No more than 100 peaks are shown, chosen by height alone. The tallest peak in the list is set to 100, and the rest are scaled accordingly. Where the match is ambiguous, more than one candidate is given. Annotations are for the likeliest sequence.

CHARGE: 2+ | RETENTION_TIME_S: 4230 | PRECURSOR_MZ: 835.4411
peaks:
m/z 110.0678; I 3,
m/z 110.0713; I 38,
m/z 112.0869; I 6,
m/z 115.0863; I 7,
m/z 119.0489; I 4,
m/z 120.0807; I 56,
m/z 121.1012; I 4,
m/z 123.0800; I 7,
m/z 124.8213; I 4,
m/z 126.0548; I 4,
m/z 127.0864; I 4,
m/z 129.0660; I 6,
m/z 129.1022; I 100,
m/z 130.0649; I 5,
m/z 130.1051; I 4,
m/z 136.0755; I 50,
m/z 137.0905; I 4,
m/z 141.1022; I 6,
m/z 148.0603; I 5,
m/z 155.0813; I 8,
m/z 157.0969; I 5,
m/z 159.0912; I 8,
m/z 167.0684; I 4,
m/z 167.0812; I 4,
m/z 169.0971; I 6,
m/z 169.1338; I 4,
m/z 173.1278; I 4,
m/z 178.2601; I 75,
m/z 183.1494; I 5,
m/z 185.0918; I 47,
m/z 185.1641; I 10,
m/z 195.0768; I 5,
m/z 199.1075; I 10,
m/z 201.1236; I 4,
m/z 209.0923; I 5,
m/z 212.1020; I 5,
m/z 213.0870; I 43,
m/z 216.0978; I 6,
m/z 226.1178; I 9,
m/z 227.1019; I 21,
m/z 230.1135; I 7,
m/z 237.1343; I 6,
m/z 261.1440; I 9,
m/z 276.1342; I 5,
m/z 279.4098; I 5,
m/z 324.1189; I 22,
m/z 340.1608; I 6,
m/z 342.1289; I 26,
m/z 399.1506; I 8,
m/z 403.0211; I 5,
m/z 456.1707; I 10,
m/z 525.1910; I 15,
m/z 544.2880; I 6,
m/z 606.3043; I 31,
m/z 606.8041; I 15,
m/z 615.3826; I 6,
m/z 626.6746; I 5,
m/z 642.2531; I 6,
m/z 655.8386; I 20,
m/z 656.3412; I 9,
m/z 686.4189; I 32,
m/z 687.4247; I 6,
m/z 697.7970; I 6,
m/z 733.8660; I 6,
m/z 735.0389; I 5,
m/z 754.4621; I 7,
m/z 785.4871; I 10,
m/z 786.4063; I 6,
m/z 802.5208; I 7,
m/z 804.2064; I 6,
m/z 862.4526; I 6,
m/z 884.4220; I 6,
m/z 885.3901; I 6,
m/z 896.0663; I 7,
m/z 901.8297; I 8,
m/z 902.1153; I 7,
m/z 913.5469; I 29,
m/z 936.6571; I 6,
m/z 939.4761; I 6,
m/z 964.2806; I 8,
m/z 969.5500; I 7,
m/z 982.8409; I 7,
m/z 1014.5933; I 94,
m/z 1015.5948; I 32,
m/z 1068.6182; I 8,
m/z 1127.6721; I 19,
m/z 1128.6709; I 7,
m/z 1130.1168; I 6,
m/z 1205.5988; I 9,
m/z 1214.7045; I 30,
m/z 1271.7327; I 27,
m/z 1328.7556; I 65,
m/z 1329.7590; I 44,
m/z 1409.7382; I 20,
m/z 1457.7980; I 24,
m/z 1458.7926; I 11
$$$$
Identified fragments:
1014.5933	y9
1328.7556	y13
185.0918	a2
1329.7590	y13+i
213.0870	b2
686.4189	y6
1015.5948	y9+i
606.3043	b12²⁺
1214.7045	y11
913.5469	y8
1271.7327	y12
342.1289	b3
1457.7980	y14
324.1189	b3-H2O
227.1019	internal PE
655.8386	b13²⁺
1409.7382	b14
1127.6721	y10
525.1910	b6-H2O
606.8041	b12²⁺+i
1458.7926	y14+i
456.1707	b5
785.4871	y7
199.1075	internal PE-CO
656.3412	b13²⁺+i
261.1440	y2
399.1506	b4
1128.6709	y10+i
230.1135	internal TQ
885.3901	b9
615.3826	y5
112.0869	immonium R-NH3
687.4247	y6+i
212.1020	internal TQ-H2O
195.0768	b2-H2O
209.0923	internal PE-H2O
148.0603	y1
173.1278	internal SI-CO
201.1236	internal SI
Peptide matches:
- DPEGGSITQVARVVIE - secure, 99%
PTMs: none
Calculated monoisotopic mass: 1668.8683 Da
Precursor error: -0.4 ppm
Backbone bonds with an ion: 14 of 15
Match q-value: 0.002
Source protein: Spondin-1 (SPON1, Q9HCB6)
Species: Homo sapiens
Precursor neutral mass: 1668.868 Da

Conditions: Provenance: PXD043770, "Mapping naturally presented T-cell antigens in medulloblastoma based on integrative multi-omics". Sample source (organism): Homo sapiens. Sample details: material: brain tumor tissue; clinical group: medulloblastoma; extract: HLA class II immunoprecipitation (Tü39 and L243). The analysis was done without digesting the sample with a protease. Spectra were acquired by HCD fragmentation; the instrument was Orbitrap Fusion Lumos.